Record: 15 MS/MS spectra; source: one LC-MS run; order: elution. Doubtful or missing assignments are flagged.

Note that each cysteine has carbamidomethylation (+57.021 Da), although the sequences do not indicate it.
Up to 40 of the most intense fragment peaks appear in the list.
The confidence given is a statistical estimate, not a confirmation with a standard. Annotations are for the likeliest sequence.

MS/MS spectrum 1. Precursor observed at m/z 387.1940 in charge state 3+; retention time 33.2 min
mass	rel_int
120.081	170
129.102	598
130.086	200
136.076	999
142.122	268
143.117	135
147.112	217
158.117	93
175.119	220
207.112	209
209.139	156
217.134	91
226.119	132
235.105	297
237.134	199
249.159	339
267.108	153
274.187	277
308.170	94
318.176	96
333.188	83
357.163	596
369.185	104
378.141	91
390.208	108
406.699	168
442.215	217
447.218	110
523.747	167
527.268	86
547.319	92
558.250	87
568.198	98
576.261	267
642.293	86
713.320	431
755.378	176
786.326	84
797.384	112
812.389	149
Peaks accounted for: 147.11 (y_1), 318.18 (y_3), 447.22 (y_4), 576.26 (y_5), 713.32 (y_6), 357.16 (y_6^2), 812.39 (y_7), 406.70 (y_7^2), 442.22 (y_8^2), 523.75 (y_9^2), 129.10 (y_1-H2O), 130.09 (y_1-NH3), 558.25 (y_5-H2O), 249.16 (a_2), 207.11 (internal-YA-CO), 209.14 (internal-VH-CO), 235.11 (internal-YA), 237.13 (internal-VH), 267.11 (internal-HQ(deam)), 308.17 (internal-AVH), 136.08 (Y immonium)
Peptide call: LYAVHQ(deam)EGNK
P(correct): 0.99

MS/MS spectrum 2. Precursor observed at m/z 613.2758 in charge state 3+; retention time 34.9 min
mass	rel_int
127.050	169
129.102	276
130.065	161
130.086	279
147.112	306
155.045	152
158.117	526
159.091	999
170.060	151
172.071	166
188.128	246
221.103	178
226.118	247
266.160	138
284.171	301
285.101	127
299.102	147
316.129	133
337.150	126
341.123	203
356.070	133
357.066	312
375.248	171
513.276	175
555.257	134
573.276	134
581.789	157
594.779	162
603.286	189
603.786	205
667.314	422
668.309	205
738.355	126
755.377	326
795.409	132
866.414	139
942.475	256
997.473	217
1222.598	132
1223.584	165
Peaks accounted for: 147.11 (y_1), 284.17 (y_2), 513.28 (y_4), 755.38 (y_6), 997.47 (y_8), 1223.58 (y_10), 172.07 (b_2), 129.10 (y_1-H2O), 130.09 (y_1-NH3), 266.16 (y_2-H2O), 738.36 (y_6-NH3), 866.41 (y_7-NH3), 555.26 (y_9-NH3^2), 603.29 (y_10-H2O^2), 667.31 (y_11-H2O^2), 155.05 (b_2-NH3), 341.12 (b_3-NH3), 226.12 (internal-QP), 316.13 (internal-WE), 159.09 (W immonium), 603.79 (y_10-H2O^2 M+1)
Peptide call: GNWEQPQ(deam)NQNQTQHK
P(correct): 0.45
Alternatives: GNWEQ(deam)PQNQNQTQHK, 0.45

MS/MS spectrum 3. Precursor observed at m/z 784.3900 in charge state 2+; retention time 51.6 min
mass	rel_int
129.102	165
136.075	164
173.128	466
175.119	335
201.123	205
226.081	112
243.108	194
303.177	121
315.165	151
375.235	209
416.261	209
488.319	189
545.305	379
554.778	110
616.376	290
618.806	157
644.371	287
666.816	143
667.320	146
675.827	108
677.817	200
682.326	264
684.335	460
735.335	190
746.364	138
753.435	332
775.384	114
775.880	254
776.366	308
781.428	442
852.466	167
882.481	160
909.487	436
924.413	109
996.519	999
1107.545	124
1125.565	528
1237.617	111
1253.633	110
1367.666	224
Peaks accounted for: 175.12 (y_1), 303.18 (y_2), 416.26 (y_3), 545.31 (y_4), 644.37 (y_5), 781.43 (y_6), 852.47 (y_7), 909.49 (y_8), 996.52 (y_9), 1125.57 (y_10), 1367.67 (y_12), 684.34 (y_12^2), 201.12 (b_2), 315.17 (b_3), 924.41 (b_9), 1107.55 (y_10-H2O), 618.81 (y_11-NH3^2), 675.83 (y_12-NH3^2), 173.13 (a_2), 775.38 (precursor-H2O^2), 775.88 (precursor-NH3^2), 243.11 (internal-NQ)
Peptide call: SINQQ(deam)SGAHVELQR
P(correct): 0.98

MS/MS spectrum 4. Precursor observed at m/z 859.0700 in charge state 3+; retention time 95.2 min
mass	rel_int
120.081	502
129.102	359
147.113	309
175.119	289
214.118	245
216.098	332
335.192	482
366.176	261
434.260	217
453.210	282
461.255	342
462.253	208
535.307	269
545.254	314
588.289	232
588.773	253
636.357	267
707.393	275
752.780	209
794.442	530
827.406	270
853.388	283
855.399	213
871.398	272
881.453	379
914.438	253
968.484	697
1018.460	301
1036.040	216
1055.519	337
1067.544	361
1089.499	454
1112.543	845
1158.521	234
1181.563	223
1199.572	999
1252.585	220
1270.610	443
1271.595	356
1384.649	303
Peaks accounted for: 147.11 (y_1), 335.19 (y_3), 434.26 (y_4), 535.31 (y_5), 636.36 (y_6), 707.39 (y_7), 881.45 (y_9), 968.48 (y_10), 1055.52 (y_11), 1112.54 (y_12), 1199.57 (y_13), 1270.61 (y_14), 366.18 (b_3), 453.21 (b_4), 871.40 (b_8), 1018.46 (b_9), 1089.50 (b_10), 545.25 (b_10^2), 588.77 (b_11^2), 129.10 (y_1-H2O), 1181.56 (y_13-H2O), 853.39 (b_8-H2O), 1158.52 (b_11-H2O), 216.10 (internal-SQ), 120.08 (F immonium)
Peptide call: VEHSPFSSFASQASGSSSSATTVTSK via the M+1 peak
P(correct): 0.90

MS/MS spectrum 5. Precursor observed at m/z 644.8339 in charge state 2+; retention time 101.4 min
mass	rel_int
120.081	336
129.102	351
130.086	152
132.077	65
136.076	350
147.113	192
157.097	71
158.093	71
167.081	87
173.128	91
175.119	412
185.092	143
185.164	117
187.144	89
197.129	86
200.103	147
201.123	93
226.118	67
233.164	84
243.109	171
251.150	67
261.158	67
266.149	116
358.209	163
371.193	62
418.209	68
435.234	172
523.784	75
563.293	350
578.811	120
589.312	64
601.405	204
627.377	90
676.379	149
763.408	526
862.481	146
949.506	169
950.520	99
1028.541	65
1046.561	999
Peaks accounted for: 175.12 (y_1), 435.23 (y_3), 563.29 (y_5), 676.38 (y_6), 763.41 (y_7), 862.48 (y_8), 949.51 (y_9), 1046.56 (y_10), 523.78 (y_10^2), 243.11 (b_2), 158.09 (y_1-NH3), 418.21 (y_3-NH3), 578.81 (y_11-H2O^2), 157.10 (internal-PS-CO), 167.08 (internal-PS-H2O), 173.13 (internal-SL-CO), 185.09 (internal-PS), 201.12 (internal-SL), 226.12 (internal-QP), 371.19 (internal-PSVS), 136.08 (Y immonium)
Peptide call: (carb)-AQPSVSLGAPYR
P(correct): 0.99

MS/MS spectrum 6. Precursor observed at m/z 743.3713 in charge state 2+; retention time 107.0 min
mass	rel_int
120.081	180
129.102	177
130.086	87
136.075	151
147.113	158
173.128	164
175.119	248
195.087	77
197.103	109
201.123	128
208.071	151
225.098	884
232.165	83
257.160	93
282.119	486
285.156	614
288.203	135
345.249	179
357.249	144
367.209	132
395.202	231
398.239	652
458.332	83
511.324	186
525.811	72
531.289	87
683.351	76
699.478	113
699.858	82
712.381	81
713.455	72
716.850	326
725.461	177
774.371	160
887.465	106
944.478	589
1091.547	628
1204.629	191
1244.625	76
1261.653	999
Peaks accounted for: 175.12 (y_1), 288.20 (y_2), 531.29 (y_4), 774.37 (y_6), 887.47 (y_7), 944.48 (y_8), 1091.55 (y_9), 1204.63 (y_10), 1261.65 (y_11), 699.86 (y_12^2), 225.10 (b_2), 282.12 (b_3), 395.20 (b_4), 712.38 (b_7), 1244.63 (y_11-NH3), 197.10 (a_2), 367.21 (a_4), 195.09 (internal-HG), 285.16 (internal-GLN), 120.08 (F immonium)
Peptide call: SHGLFGLNENQ(deam)LR
P(correct): 0.75
Alternatives: SHGLFGLNEN(deam)QLR, 0.25

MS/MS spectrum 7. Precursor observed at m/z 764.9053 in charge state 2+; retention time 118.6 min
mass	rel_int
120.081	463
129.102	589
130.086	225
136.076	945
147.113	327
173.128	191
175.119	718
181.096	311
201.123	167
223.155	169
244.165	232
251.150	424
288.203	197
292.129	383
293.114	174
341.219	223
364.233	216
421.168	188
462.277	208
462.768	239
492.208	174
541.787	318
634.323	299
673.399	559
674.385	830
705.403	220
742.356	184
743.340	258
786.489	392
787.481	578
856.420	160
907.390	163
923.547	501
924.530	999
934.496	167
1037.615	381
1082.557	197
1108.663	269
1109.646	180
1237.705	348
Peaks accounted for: 175.12 (y_1), 288.20 (y_2), 674.39 (y_6), 787.48 (y_7), 924.53 (y_8), 462.77 (y_8^2), 1037.62 (y_9), 1108.66 (y_10), 1237.71 (y_11), 292.13 (b_2), 421.17 (b_3), 492.21 (b_4), 742.36 (b_6), 223.16 (internal-LH-CO), 251.15 (internal-LH), 364.23 (internal-LHL), 136.08 (Y immonium)
Peptide call: YQEALHLGSQ(deam)LLR
P(correct): 0.99

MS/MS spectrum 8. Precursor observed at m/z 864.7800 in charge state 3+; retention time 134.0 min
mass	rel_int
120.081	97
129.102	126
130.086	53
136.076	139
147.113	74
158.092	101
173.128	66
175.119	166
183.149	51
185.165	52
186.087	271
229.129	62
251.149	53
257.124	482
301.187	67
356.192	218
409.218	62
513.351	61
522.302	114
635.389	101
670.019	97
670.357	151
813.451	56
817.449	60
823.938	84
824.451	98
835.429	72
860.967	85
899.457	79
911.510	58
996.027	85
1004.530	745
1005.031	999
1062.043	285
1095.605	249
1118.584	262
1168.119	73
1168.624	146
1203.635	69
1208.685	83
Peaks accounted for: 175.12 (y_1), 813.45 (y_8), 835.43 (y_15^2), 899.46 (y_16^2), 1004.53 (y_18^2), 1062.04 (y_19^2), 1118.58 (y_20^2), 1168.12 (y_21^2), 1203.64 (y_22^2), 186.09 (b_2), 257.12 (b_3), 356.19 (b_4), 158.09 (a_2), 229.13 (a_3), 120.08 (F immonium), 1005.03 (y_18^2 M+1), 1168.62 (y_21^2 M+1)
Peptide call: NAAVIDPLQFHMGVERPGVTNVAR via the M+1 peak
P(correct): 0.90

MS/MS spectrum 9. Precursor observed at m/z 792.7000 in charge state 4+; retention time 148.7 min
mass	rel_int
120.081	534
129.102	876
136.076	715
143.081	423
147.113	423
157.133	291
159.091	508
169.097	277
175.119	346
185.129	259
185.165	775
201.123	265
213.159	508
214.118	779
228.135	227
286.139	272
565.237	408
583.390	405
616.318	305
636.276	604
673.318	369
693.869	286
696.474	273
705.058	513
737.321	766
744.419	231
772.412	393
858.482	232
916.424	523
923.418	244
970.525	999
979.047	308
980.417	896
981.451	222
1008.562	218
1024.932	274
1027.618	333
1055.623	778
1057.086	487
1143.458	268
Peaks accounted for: 147.11 (y_1), 744.42 (y_6), 970.53 (y_8), 1008.56 (y_17^2), 1057.09 (y_18^2), 705.06 (y_18^3), 583.39 (b_5), 696.47 (b_6), 1055.62 (b_10), 979.05 (b_18^2), 129.10 (y_1-H2O)
Peptide call: RISIIINSSAPPHTILNELKPEQVEQLK
P(correct): 0.90

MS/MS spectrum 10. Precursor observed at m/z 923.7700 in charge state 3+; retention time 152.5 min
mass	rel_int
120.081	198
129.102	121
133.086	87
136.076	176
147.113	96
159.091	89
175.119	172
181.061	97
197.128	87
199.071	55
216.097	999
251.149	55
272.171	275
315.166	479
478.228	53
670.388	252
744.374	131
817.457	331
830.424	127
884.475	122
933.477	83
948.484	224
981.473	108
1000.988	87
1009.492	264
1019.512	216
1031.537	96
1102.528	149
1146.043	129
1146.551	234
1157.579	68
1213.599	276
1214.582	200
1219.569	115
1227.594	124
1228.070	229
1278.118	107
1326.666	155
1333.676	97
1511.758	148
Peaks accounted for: 175.12 (y_1), 272.17 (y_2), 670.39 (y_6), 817.46 (y_7), 1019.51 (y_9), 1213.60 (y_11), 1511.76 (y_14), 1009.49 (y_19^2), 1102.53 (y_20^2), 1146.04 (y_21^2), 216.10 (b_2), 315.17 (b_3), 478.23 (b_4), 199.07 (b_2-NH3), 197.13 (internal-VP), 120.08 (F immonium), 136.08 (Y immonium), 159.09 (W immonium), 1146.55 (y_21^2 M+1)
Peptide call: SQVYSWGSNTFGQLGHSDFPTTVPR via the M+1 peak
P(correct): 0.90

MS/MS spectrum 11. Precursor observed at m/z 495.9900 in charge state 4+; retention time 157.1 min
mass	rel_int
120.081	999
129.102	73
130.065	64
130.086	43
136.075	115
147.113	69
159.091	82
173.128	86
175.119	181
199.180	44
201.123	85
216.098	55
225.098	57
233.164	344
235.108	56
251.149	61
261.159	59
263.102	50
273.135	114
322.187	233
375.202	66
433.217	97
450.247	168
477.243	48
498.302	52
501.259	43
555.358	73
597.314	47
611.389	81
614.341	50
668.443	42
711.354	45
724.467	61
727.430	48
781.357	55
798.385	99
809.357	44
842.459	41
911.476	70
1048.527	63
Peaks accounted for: 175.12 (y_1), 322.19 (y_2), 450.25 (y_3), 597.31 (y_4), 711.35 (y_5), 798.39 (y_6), 911.48 (y_7), 1048.53 (y_8), 261.16 (b_2), 433.22 (y_3-NH3), 781.36 (y_6-NH3), 233.16 (a_2), 173.13 (internal-LS-CO), 201.12 (internal-LS), 225.10 (internal-SH), 235.11 (internal-FS), 251.15 (internal-HL), 120.08 (F immonium), 159.09 (W immonium)
Peptide call: FIN(deam)WFSHHLSNFQFR
P(correct): 0.90
Alternatives: FINWFSHHLSNFQFR via the M+1 peak, 0.05

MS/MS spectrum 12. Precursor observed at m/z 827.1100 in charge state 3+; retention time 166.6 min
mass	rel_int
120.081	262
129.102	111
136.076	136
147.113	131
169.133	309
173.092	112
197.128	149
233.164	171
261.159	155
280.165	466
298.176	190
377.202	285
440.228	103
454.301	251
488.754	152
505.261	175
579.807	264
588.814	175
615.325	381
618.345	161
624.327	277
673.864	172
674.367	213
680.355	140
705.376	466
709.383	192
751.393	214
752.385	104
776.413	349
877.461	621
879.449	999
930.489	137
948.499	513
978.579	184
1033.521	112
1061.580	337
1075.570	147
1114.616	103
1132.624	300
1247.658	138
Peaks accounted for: 147.11 (y_1), 377.20 (y_3), 505.26 (y_4), 618.35 (y_5), 705.38 (y_6), 776.41 (y_7), 877.46 (y_8), 948.50 (y_9), 1061.58 (y_10), 1132.62 (y_11), 680.36 (b_6), 751.39 (b_7), 879.45 (b_8), 440.23 (b_8^2), 488.75 (b_9^2), 1075.57 (b_10), 588.81 (b_11^2), 1247.66 (b_12), 624.33 (b_12^2), 673.86 (b_13^2), 709.38 (b_14^2), 129.10 (y_1-H2O), 930.49 (y_9-H2O), 1114.62 (y_11-H2O), 579.81 (b_11-H2O^2), 615.33 (b_12-H2O^2), 169.13 (internal-PV-CO), 173.09 (internal-TA), 197.13 (internal-PV), 280.17 (internal-PVT-H2O), 298.18 (internal-PVT), 674.37 (b_13^2 M+1)
Peptide call: MQLHGIAQPVTAVALATASLQTEK via the M+1 peak
P(correct): 0.90

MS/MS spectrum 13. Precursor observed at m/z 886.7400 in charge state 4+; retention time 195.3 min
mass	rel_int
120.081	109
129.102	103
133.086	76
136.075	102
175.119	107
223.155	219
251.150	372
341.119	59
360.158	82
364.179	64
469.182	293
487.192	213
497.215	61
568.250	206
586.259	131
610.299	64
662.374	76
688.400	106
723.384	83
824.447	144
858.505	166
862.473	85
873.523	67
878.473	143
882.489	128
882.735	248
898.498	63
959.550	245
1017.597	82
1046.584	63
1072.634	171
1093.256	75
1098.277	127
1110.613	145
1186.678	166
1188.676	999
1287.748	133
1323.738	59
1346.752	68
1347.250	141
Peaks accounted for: 175.12 (y_1), 688.40 (y_6), 858.51 (y_8), 959.55 (y_9), 1072.63 (y_10), 1186.68 (y_11), 1323.74 (y_12), 662.37 (y_12^2), 1346.75 (y_24^2), 1098.28 (y_29^3), 251.15 (b_2), 497.22 (b_4), 610.30 (b_5), 723.38 (b_6), 1046.58 (b_18^2), 1110.61 (b_19^2), 824.45 (b_21^3), 364.18 (b_3-H2O), 223.16 (a_2), 360.16 (internal-LMD), 136.08 (Y immonium), 1347.25 (y_24^2 M+1)
Peptide call: HLMDLLKPELVRPATTLYQHNLTGILETAVR via the M+1 peak
P(correct): 0.90

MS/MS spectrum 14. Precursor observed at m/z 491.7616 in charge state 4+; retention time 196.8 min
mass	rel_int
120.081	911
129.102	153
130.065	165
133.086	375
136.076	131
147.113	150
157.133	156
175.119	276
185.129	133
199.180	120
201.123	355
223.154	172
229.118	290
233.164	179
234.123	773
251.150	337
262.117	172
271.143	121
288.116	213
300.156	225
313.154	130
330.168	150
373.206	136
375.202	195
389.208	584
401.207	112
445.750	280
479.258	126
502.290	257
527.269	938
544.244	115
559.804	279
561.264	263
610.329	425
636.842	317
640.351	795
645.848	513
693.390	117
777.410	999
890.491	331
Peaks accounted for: 175.12 (y_1), 527.27 (y_4), 640.35 (y_5), 777.41 (y_6), 389.21 (y_6^2), 890.49 (y_7), 445.75 (y_7^2), 502.29 (y_8^2), 559.80 (y_9^2), 610.33 (y_10^2), 645.85 (y_11^2), 262.12 (b_2), 375.20 (b_3), 561.26 (b_5), 636.84 (y_11-H2O^2), 693.39 (y_12-H2O^2), 544.24 (b_5-NH3), 234.12 (a_2), 157.13 (internal-AI-CO), 185.13 (internal-AI), 201.12 (internal-LN(deam)-CO), 223.15 (internal-IH-CO), 229.12 (internal-LN(deam)), 251.15 (internal-IH), 288.12 (internal-ATD), 300.16 (internal-LN(deam)A), 330.17 (internal-TDI), 479.26 (internal-DIIH), 120.08 (F immonium)
Peptide call: NFLN(deam)AIATDIIHLHSQR
P(correct): 0.98

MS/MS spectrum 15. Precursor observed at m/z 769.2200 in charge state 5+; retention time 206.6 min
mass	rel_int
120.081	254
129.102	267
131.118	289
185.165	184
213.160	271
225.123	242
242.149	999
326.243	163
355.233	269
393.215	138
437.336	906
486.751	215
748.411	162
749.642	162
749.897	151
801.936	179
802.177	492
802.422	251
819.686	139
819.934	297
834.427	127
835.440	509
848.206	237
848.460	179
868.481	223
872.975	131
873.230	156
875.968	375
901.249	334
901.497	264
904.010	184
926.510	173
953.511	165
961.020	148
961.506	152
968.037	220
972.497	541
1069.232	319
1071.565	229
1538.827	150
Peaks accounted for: 748.41 (y_6), 835.44 (y_7), 972.50 (y_8), 486.75 (y_8^2), 1071.57 (y_9), 1538.83 (y_14), 875.97 (y_16^2), 961.02 (y_18^2), 242.15 (b_2), 355.23 (b_3), 225.12 (b_2-NH3), 326.24 (internal-LVL), 120.08 (F immonium)
Peptide call: LQLVLAPLHSLASQALEHGLPDPGSLLVHSFQQLGR
P(correct): 0.90

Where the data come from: Organism: Homo sapiens. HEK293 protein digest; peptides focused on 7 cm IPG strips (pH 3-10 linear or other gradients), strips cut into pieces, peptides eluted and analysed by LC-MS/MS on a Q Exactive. Experimental condition: run type: fraction series; strain: HEK293; material: cells; dose: 250 µg peptide; fraction: 06. The enzyme used for digestion was trypsin. Fragmentation: HCD.